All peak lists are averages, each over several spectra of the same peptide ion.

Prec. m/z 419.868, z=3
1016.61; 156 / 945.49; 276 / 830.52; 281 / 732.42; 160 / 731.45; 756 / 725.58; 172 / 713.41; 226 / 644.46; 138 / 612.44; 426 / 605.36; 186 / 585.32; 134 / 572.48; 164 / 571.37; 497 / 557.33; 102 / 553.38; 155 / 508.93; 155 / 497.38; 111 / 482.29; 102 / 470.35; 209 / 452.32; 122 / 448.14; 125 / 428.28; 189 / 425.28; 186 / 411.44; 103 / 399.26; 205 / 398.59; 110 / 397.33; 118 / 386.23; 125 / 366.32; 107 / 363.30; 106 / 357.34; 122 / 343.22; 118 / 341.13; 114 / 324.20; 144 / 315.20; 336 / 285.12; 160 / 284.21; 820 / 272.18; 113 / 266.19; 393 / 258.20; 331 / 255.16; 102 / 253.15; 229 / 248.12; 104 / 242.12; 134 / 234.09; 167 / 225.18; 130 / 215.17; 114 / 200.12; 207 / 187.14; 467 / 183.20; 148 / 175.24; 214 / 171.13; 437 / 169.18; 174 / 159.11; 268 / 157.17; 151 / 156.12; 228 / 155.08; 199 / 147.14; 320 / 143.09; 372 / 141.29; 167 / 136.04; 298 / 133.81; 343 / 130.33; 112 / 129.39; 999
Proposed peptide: LGAADVC[Carbamidomethyl]TADHK
Reliability: near certain
Modified residues: carbamidomethylation on C7
Matched intensity: 42%
Order not fixed by the main ion series: L1-G2
Ion assignments:
| m/z | ion |
|---|---|
| 284.21 | y2 |
| 731.45 | y6 |
| 571.37 | y5 |
| 171.13 | b2 |
| 266.19 | y2-H2O |
| 143.09 | a2 |
| 147.14 | y1 |
| 830.52 | y7 |
| 945.49 | y8 |
| 713.41 | y6-H2O |
| 470.35 | y4 |
| 399.26 | y3 |
| 428.28 | b5 |
| 572.48 | y5 M+1 |
| 732.42 | y6 M+1 |
| 1016.61 | y9 |
| 508.93 | y9++ |
| 553.38 | y5-H2O |
| 242.12 | b3 |
| 452.32 | y4-H2O |
| 366.32 | y6++ |

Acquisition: Organism(s): Zea mays. Spectra were acquired by HCD fragmentation. Expect fragment mass errors of up to 0.5 m/z.